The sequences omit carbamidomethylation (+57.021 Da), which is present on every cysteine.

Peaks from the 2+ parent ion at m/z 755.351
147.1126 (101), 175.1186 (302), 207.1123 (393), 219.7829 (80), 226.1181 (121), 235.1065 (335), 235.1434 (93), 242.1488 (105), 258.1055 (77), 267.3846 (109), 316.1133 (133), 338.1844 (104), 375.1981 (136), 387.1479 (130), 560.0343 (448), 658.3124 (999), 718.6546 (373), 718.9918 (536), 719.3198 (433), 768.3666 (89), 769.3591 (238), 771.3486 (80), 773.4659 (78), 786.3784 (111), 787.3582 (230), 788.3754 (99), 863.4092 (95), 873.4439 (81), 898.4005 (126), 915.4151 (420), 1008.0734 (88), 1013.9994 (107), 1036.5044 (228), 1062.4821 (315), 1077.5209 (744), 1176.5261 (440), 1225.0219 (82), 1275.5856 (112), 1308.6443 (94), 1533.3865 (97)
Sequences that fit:
  AYVNFQQ[Deamidated]PADAER 0.70
  AYVNFQ[Deamidated]QPADAER 0.25
Measured neutral mass: 1508.687 Da
Peaks accounted for for the first candidate: {"y1": 175.1186, "a2": 207.1123, "b2": 235.1065, "int(QQ[Deamidated])": 258.1055, "int(DAE)": 316.1133, "y3": 375.1981, "int(ADAE)": 387.1479, "y6": 658.3124, "y7": 787.3582, "y8": 915.4151, "y9": 1062.4821, "y10": 1176.5261, "y11": 1275.5856}

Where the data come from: The sample was sourced from Homo sapiens. Experimental condition: strain: NB4; material: cells; medium: RPMI-1640; method: label-free nanoLC-MS/MS, Q Exactive, Top10 HCD. Fragmentation | HCD.